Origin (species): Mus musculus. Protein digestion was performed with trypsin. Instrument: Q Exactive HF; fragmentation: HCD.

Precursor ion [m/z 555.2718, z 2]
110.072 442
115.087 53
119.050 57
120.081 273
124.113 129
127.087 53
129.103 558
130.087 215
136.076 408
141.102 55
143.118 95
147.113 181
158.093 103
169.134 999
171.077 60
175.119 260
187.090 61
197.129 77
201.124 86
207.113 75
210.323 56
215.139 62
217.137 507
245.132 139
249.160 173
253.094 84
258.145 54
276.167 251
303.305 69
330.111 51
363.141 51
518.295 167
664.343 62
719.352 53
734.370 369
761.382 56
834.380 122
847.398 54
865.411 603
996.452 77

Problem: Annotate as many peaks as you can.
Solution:
175.119	y1 +R
276.167	y2 +T
518.295	y4 +LE
734.370	y6 +SE
865.411	y7 +M
996.452	y8 +M
245.132	b2 +LM
834.380	b7
158.093	y1-NH3
847.398	y7-H2O
217.137	a2

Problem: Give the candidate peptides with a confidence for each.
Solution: LMMSELETR
P(correct): 99%
Other contenders: none close

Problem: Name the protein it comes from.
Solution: Adenylate kinase 4, mitochondrial (Ak4, Q9WUR9), residues 72 to 80.

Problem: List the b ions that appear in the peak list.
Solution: b2 and b7.

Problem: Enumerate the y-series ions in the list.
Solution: y1, y2, y4, y6, y7 and y8.

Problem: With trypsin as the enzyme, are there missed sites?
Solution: No missed cleavages.